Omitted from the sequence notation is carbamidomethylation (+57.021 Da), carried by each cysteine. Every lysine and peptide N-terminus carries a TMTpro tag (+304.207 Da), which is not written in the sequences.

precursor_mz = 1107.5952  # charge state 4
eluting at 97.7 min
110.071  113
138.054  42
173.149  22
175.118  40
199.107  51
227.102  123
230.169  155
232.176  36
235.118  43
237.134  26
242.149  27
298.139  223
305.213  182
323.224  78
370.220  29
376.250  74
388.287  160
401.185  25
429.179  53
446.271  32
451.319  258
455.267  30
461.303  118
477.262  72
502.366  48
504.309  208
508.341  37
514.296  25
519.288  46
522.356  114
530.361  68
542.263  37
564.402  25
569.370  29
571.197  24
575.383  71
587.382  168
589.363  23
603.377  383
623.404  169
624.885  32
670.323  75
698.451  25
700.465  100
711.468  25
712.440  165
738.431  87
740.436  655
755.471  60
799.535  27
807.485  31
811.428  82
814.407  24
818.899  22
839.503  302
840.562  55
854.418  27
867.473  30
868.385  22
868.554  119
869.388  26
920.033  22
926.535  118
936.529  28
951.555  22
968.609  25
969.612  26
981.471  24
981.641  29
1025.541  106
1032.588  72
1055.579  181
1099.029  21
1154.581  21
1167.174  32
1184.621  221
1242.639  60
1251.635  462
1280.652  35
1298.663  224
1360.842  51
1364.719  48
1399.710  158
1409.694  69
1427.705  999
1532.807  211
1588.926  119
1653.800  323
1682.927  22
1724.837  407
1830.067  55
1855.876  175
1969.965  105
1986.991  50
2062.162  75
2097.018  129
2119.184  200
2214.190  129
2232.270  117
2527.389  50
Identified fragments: [(451.32, "y1+"), (522.36, "y2+"), (623.40, "y3+"), (738.43, "y4+"), (867.47, "y5+"), (1025.54, "y7+"), (1154.58, "y8+"), (1251.64, "y9+"), (1364.72, "y10+"), (1532.81, "y12+"), (2062.16, "y14+"), (2119.18, "y15+"), (2232.27, "y16+"), (376.25, "b1+"), (504.31, "b2+"), (603.38, "b3+"), (740.44, "b4+"), (839.50, "b5+"), (926.54, "b6+"), (1055.58, "b7+"), (1184.62, "b8+"), (1298.66, "b10+"), (1427.71, "b11+"), (1653.80, "b13+"), (1724.84, "b14+"), (1855.88, "b15+"), (2097.02, "b17+"), (519.29, "b7-H2O++"), (1280.65, "b10-H2O+"), (1409.69, "b11-H2O+"), (575.38, "a3+"), (712.44, "a4+"), (1399.71, "a11+"), (2214.19, "precursor++"), (199.11, "int. EP-CO"), (227.10, "int. EP"), (237.13, "int. VH"), (242.15, "int. LQ"), (298.14, "int. PEA"), (429.18, "int. PEAM"), (502.37, "int. PK-CO"), (530.36, "int. PK"), (542.26, "int. PEAML"), (587.38, "int. GPK"), (670.32, "int. PEAMLQ"), (698.45, "int. PKPA"), (700.47, "int. LGPK"), (110.07, "imm. H"), (305.21, "cleaved tag")]
Top hit: AQVHVSEEGGEPEAMLQVLGPKPALPEGTEDTAK [confident]
Modified residues: only the fixed ones | Error: +0.1 ppm | Backbone bonds with an ion: 27 of 33 | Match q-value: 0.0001 | From protein: Gelsolin (Gsn, P13020) | Species: Mus musculus | Residues the ladder does not order: P12-E13, L16-Q17, P21-K22, P23-A24, G28-T29

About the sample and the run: The sample under study is from Mus musculus. Sample details: material: chondrocytes; extract: total protein (unenriched); fraction: 11. Protein cleavage by trypsin. Mass spectrometer: Orbitrap Fusion Lumos.